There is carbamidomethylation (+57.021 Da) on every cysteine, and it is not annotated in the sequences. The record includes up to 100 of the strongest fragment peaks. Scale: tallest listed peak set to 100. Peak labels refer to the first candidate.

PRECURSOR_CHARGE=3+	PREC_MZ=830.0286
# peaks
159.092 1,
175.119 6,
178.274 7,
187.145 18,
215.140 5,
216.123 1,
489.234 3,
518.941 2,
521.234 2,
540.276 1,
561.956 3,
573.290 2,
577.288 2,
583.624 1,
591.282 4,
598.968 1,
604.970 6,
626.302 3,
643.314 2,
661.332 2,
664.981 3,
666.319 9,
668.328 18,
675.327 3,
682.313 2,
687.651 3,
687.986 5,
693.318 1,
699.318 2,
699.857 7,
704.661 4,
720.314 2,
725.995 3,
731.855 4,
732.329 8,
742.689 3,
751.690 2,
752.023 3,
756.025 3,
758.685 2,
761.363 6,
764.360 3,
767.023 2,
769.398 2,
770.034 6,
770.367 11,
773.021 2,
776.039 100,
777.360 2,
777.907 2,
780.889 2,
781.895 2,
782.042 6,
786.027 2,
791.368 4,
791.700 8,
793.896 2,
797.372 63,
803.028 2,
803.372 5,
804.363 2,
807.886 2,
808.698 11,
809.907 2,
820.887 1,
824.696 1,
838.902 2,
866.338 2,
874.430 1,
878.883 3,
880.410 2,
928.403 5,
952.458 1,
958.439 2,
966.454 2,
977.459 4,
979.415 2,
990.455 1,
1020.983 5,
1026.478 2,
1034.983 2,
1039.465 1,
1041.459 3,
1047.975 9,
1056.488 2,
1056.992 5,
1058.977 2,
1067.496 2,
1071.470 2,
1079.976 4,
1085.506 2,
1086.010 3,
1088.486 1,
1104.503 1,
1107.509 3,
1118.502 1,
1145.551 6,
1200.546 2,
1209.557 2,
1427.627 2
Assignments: 159.092: imm W, 175.119: y1, 187.145: a2, 215.140: b2, 489.234: y8-CH4SO²⁺, 521.234: y8²⁺, 591.282: b10-H3PO4²⁺, 668.328: y5-CH4SO, 675.327: b12-H3PO4²⁺, 699.857: y12-CH4SO²⁺, 720.314: y17³⁺, 731.855: y12²⁺, 732.329: y5, 777.907: y13-CH4SO²⁺, 797.372: parent-H3PO4³⁺, 808.698: parent-CH4SO³⁺, 809.907: y13²⁺, 874.430: y14²⁺, 878.883: b15²⁺, 880.410: y7-CH4SO, 928.403: b8-H3PO4, 966.454: b17-H3PO4²⁺, 977.459: y8-CH4SO, 1034.983: b18-H3PO4²⁺, 1041.459: y8, 1088.486: y18-H3PO4²⁺, 1145.551: y10-CH4SO, 1209.557: y10
Candidate peptides: {"TLDS(+79.97)DEERPRPAPPDWSHM(+15.99)R": "near certain, 98%"}
Chemical formula: C101H155N32O38PS
Monoisotopic mass: 2487.0638 Da
Precursor error: +0.1 ppm
Bond coverage: 9 of 19
Order not fixed by the main ion series: T1-L2, S4-E6, P9-R10, P11-A12, P13-D15, W16-M19

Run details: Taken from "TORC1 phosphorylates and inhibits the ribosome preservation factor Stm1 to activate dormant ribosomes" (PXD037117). The study covers Saccharomyces cerevisiae and Homo sapiens. The sample: extract: phosphopeptides (Fe(III)-IMAC enrichment). Run on Orbitrap Fusion Lumos.